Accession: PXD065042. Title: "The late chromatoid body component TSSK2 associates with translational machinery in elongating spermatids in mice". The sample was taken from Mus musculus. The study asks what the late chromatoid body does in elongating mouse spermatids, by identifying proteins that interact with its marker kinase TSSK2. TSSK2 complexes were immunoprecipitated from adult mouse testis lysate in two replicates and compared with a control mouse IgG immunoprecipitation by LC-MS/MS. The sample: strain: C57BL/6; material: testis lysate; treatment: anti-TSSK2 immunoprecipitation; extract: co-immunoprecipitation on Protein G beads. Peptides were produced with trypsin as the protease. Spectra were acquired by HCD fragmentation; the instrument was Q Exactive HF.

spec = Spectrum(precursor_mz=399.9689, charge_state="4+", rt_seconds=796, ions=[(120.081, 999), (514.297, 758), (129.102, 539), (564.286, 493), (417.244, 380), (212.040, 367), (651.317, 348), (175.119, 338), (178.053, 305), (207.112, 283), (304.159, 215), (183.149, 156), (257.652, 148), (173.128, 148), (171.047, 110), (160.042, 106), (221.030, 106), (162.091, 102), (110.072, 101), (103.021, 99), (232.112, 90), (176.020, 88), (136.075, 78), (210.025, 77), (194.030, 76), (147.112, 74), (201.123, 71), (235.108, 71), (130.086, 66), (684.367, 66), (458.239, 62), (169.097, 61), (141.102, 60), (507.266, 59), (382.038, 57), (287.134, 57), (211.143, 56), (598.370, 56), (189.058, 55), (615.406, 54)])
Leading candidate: CKVNNKDLPAPIER
Confidence in the match: probable
Other contenders: none in contention
Mods: none; Backbone bonds with an ion: 6 of 13; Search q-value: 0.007
Explained peaks: 175.12 [y1], 232.11 [b2], 257.65 [y4++], 287.13 [y2-NH3], 304.16 [y2], 417.24 [y3], 458.24 [b8++], 514.30 [y4]